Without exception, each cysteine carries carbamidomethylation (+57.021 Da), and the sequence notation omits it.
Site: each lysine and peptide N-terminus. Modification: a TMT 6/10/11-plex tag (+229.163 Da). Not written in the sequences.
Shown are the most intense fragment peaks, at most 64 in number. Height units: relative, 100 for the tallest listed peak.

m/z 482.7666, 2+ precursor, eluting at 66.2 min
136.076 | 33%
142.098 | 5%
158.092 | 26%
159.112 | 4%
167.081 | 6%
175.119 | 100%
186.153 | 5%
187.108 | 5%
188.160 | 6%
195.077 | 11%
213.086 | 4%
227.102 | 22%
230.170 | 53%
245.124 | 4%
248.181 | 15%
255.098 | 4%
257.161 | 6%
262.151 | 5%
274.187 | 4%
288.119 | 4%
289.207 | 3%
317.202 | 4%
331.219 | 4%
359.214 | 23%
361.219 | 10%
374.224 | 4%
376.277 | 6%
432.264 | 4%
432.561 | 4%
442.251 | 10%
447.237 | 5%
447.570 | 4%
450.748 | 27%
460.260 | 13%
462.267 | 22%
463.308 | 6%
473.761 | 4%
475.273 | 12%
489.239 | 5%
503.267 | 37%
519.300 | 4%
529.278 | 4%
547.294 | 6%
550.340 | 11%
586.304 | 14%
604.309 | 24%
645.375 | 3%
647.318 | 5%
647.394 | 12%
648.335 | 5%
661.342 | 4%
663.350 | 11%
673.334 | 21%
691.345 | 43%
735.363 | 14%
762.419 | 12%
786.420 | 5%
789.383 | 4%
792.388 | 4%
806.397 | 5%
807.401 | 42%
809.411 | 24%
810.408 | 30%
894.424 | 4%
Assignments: 175.119 -> y1+ +R; 274.187 -> y2+ +V; 361.219 -> y3+ +S; 462.267 -> y4+ +T; 648.335 -> y6+ +GE; 317.202 -> b1+ +S; 374.224 -> b2+ +G; 503.267 -> b3+ +E; 604.309 -> b4+ +T; 691.345 -> b5+ +S; 158.092 -> y1-NH3+; 257.161 -> y2-NH3+; 586.304 -> b4-H2O+; 673.334 -> b5-H2O+; 289.207 -> a1+; 475.273 -> a3+; 663.350 -> a5+; 473.761 -> p-H2O++; 159.112 -> internal-SV-CO; 187.108 -> internal-SV; 288.119 -> internal-GET; 230.170 -> tag ion
Interpretation: SGETSVR
Match confidence: 0.99
Chemical formula: C36[13C]4H70N11[15N]O15; Precursor error: -0.2 ppm; Explained intensity: 50%; Bond coverage: 6 of 6; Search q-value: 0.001; From protein: E3 ubiquitin-protein ligase HUWE1 (HUWE1, Q7Z6Z7); Residues: 1644-1650; Taxon: Homo sapiens; Residues whose order the peaks leave open: none

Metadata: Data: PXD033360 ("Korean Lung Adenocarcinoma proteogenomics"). The analysed material came from Homo sapiens. Recorded for this sample: material: lung tissue; clinical group: never-smoker lung adenocarcinoma without EGFR or ALK alteration; extract: tryptic peptides, high-pH reversed-phase fraction, global proteome; fraction: 11. The protease used was trypsin. Instrument and fragmentation method: Q Exactive, HCD.